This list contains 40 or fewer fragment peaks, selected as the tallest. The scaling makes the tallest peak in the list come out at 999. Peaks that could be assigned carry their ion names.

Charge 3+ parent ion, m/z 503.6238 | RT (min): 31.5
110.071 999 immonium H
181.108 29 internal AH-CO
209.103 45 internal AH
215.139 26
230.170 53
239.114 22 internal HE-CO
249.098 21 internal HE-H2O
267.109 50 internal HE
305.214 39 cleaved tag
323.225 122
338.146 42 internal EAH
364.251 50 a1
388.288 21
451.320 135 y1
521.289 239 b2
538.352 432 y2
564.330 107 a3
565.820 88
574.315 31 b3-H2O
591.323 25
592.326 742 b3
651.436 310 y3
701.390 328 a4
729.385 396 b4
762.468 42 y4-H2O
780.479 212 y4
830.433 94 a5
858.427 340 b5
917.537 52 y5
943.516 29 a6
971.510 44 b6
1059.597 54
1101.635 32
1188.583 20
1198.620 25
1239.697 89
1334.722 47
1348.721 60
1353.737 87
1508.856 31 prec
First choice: [TMTpro]-SEAHEISK[TMTpro]
Confidence: secure
Formula: C53[13C]14H111N13[15N]4O21
Calculated mass: 1507.8492 Da
Bond coverage: 6 of 7
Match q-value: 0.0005
Taxon: Rattus norvegicus
Measured neutral mass: 1507.850 Da
Specificity: one end was not made by the enzyme
Order not shown by the fragments: S1-E2

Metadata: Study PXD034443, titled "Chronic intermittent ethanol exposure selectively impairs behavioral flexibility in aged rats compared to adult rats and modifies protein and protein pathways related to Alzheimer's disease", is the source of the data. Sample from Rattus norvegicus. Conditions of this sample: material: hippocampus; time: young adult (8 weeks old at start); tmt mix: ethanol gavage and water gavage rats; fraction: 10. The sample was digested using trypsin. Spectra from Q Exactive HF.